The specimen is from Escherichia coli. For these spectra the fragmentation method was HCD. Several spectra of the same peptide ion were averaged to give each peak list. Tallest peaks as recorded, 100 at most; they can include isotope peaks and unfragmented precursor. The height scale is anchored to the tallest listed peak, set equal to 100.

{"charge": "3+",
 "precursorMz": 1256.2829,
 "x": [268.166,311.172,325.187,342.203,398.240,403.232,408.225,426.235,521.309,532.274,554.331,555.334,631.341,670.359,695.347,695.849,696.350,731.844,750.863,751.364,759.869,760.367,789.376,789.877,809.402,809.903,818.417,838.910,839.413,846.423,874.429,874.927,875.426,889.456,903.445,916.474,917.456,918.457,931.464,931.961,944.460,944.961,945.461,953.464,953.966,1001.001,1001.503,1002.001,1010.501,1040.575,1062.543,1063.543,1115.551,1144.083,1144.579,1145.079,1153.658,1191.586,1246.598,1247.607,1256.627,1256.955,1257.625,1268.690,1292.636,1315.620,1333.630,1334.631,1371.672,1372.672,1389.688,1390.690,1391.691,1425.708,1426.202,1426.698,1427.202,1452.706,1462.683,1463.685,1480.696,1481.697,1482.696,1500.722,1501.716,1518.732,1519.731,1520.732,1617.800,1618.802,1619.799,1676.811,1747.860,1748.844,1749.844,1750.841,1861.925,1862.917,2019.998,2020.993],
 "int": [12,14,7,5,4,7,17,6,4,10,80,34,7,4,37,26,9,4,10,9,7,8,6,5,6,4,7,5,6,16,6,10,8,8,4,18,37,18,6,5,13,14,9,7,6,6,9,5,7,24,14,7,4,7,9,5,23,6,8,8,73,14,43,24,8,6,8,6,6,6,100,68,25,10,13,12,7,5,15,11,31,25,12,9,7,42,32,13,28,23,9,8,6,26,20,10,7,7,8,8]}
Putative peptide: LIDYGFHAPTMSFPVAGTLMVEPTESESKVELDR
Assignment confidence: 99%
Elemental formula: C168H260N40O54S2; Calculated monoisotopic mass: 3765.8270 Da; Matched intensity: 74%; Backbone bonds with an ion: 21 of 33; Organism: Escherichia coli; Order taken from the database: L1-D3, Y4-H7, P9-T10, G17-T18, S26-K29, L32-R34
Assigned peaks: y_3 = 403.232, y_4 = 532.274, y_5 = 631.341, y_9 = 1062.543, y_10 = 1191.586, y_11 = 1292.636, y_12 = 1389.688, y_12^2 = 695.347, y_13 = 1518.732, y_13^2 = 759.869, y_14 = 1617.800, y_14^2 = 809.402, y_15 = 1748.844, y_15^2 = 874.927, y_16 = 1861.925, y_16^2 = 931.464, y_18 = 2019.998, y_18^2 = 1010.501, y_21^2 = 1144.083, y_26^2 = 1425.708, b_3 = 342.203, b_7 = 846.423, b_8 = 917.456, b_10 = 1115.551, b_11 = 1246.598, b_12 = 1333.630, b_13 = 1480.696, b_14^2 = 789.376, b_15 = 1676.811, b_15^2 = 838.910, b_16 = 1747.860, b_16^2 = 874.429, b_18^2 = 953.464, y_12-18 = 1371.672, y_12-17 = 1372.672, y_13-18 = 1500.722, y_13-18^2 = 750.863, y_27-17^2 = 1452.706, b_12-18 = 1315.620, b_13-18 = 1462.683, b_13-18^2 = 731.844, b_18-18^2 = 944.460, b_19-18^2 = 1001.001, a_7 = 818.417, a_8 = 889.456, internal-PVA = 268.166, internal-PVAG = 325.187, internal-PVAGT = 426.235, y_12^2 iso1 = 695.849, y_12^2 iso2 = 696.350, y_13-18^2 iso1 = 751.364, y_13^2 iso1 = 760.367, b_14^2 iso1 = 789.877, y_14^2 iso1 = 809.903, b_15^2 iso1 = 839.413, y_15^2 iso1 = 875.426, b_8 iso1 = 918.457, y_16^2 iso1 = 931.961, b_18-18^2 iso1 = 944.961, b_18-18^2 iso2 = 945.461, b_18^2 iso1 = 953.966, b_19-18^2 iso1 = 1001.503, b_19-18^2 iso2 = 1002.001, y_9 iso1 = 1063.543, y_21^2 iso1 = 1144.579, y_21^2 iso2 = 1145.079, b_11 iso1 = 1247.607, b_12 iso1 = 1334.631, y_12 iso1 = 1390.690, y_12 iso2 = 1391.691, y_26^2 iso1 = 1426.202, y_26^2 iso2 = 1426.698, y_26^2 iso3 = 1427.202, b_13-18 iso1 = 1463.685, b_13 iso1 = 1481.697, b_13 iso2 = 1482.696, y_13-18 iso1 = 1501.716, y_13 iso1 = 1519.731, y_13 iso2 = 1520.732, y_14 iso1 = 1618.802, y_14 iso2 = 1619.799, y_15 iso1 = 1749.844, y_15 iso2 = 1750.841, y_16 iso1 = 1862.917, y_18 iso1 = 2020.993